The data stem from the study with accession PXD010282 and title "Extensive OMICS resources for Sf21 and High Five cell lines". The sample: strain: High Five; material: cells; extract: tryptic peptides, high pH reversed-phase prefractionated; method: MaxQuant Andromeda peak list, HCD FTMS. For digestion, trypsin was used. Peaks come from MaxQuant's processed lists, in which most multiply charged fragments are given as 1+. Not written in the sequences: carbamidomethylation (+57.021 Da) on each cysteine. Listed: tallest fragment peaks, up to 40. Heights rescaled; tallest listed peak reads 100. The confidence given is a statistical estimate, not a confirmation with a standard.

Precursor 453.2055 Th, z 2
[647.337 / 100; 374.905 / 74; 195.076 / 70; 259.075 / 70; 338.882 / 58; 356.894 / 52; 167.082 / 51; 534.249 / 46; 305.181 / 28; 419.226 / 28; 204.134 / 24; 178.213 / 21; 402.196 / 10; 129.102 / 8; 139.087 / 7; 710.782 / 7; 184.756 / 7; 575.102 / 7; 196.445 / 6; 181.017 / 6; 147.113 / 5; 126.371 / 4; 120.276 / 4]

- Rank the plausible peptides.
  (-17.03)-QM(+15.99)LDNTGK (secure, 99%)

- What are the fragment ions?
  147.113 = y1; 204.134 = y2; 305.181 = y3; 419.226 = y4; 534.249 = y5; 647.337 = y6; 259.075 = b2; 129.102 = y1-H2O; 402.196 = y4-NH3; 195.076 = b2-CH4SO

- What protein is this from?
  Malate dehydrogenase (LOC113497832, A0A7E5VZ65, Trichoplusia ni), residues 309 to 316.